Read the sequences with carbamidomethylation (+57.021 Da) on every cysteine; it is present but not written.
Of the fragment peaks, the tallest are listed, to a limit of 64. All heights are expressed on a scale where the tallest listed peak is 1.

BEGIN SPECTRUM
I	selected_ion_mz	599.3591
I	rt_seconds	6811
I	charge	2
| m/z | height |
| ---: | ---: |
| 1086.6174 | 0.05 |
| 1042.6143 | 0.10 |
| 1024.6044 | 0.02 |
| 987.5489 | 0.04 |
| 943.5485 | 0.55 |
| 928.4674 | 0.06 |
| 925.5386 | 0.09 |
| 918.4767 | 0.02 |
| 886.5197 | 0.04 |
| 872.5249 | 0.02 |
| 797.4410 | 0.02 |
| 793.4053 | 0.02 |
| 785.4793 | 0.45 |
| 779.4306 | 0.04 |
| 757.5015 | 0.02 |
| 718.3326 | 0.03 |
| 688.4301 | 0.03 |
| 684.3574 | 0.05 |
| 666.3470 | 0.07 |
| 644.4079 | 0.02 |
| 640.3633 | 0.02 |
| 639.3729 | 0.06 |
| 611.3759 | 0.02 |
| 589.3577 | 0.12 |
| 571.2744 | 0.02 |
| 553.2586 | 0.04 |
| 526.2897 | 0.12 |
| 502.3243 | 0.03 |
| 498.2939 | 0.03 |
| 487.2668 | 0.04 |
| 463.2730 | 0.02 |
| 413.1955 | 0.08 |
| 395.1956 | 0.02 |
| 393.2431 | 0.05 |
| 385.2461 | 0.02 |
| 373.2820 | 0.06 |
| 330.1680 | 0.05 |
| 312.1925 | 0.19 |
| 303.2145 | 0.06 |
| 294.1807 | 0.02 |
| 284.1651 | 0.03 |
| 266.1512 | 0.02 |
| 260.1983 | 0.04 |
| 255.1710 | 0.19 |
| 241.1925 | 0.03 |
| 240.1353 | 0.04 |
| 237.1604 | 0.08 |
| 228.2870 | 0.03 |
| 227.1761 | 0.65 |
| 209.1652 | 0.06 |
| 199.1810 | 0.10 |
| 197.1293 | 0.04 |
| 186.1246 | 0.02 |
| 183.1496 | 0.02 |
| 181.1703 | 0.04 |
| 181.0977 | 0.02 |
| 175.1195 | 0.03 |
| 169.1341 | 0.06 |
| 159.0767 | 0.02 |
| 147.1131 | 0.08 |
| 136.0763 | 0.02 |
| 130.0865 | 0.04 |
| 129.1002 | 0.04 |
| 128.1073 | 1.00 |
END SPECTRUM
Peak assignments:
* 147.1131 = y1
* 260.1983 = y2
* 373.2820 = y3
* 502.3243 = y4
* 589.3577 = y5
* 688.4301 = y6
* 785.4793 = y7
* 393.2431 = y7 2+
* 886.5197 = y8
* 943.5485 = y9
* 1042.6143 = y10
* 255.1710 = b2
* 312.1925 = b3
* 130.0865 = y1-NH3
* 925.5386 = y9-H2O
* 463.2730 = y9-H2O 2+
* 1024.6044 = y10-H2O
* 237.1604 = b2-H2O
* 294.1807 = b3-H2O
* 128.1073 = a1
* 227.1761 = a2
* 159.0767 = internal GT
* 169.1341 = internal PV-CO
* 197.1293 = internal PV
* 330.1680 = internal SEL
* 526.2897 = internal PVSEL
* 639.3729 = internal PVSELL
Best hit: (ac)-IVGTPVSELLK, probability 0.75
Neutral mass: 1196.704 Da

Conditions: Sample organism: Bombyx mori. Sample details: material: whole animal; time: pupa, day 3 post-pupation; stage: pupa. The digestion used trypsin. Precursors were fragmented using HCD; instrument: Orbitrap Exploris 480.